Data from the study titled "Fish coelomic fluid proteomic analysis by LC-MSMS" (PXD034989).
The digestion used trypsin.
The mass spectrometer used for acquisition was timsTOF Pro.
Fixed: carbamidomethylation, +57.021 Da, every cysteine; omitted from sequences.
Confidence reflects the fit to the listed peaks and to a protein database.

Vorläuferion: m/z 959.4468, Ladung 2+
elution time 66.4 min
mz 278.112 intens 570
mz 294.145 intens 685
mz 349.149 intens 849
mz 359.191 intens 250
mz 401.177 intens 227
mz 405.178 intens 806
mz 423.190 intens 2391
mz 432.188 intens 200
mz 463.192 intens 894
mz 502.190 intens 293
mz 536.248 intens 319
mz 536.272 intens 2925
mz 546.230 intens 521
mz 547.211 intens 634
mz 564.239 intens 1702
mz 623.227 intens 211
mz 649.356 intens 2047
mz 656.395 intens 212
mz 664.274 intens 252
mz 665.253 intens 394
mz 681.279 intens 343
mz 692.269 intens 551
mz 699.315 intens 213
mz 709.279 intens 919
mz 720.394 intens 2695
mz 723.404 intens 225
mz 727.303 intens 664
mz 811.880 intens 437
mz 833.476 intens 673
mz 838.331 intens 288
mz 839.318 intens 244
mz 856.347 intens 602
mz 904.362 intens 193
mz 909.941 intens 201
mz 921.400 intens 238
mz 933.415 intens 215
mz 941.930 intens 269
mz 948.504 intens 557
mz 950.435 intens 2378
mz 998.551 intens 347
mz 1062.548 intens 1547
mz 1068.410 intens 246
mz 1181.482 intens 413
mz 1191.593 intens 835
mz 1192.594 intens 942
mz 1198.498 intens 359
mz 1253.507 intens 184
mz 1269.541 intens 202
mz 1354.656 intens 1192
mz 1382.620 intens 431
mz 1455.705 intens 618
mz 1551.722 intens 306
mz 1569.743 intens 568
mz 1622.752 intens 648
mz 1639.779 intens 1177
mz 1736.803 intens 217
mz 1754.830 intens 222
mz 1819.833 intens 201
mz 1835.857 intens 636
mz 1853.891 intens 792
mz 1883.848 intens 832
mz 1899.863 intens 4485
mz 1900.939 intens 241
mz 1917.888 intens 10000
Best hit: YNANTYENDIALIEM[+15.9949]K - confident, 99%
PTMs: oxidation on M15; Calculated monoisotopic mass: 1916.8826 Da; Matched intensity: 76%
Ions assigned: b2 278.112; y2 294.145; b3 349.149; y3-CH4SO 359.191; internal NANT 401.177; y3-H2O 405.178; y3 423.190; b4 463.192; a5 536.248; y4 536.272; b5-H2O 546.230; b5-NH3 547.211; b5 564.239; y5 649.356; y6-CH4SO 656.395; y6 720.394; b6 727.303; y14-H2O++ 811.880; y7 833.476; b7-H2O 838.331; b7-NH3 839.318; b7 856.347; y8 948.504; p-H2O++ 950.435; y9-CH4SO 998.551; y9 1062.548; b10-NH3 1181.482; y10 1191.593; y10 M+1 1192.594; b10 1198.498; b11 1269.541; y11 1354.656; b12 1382.620; y12 1455.705; y13-H2O 1551.722; y13 1569.743; y14-H2O 1622.752; y15-H2O 1736.803; y15 1754.830; p 1917.888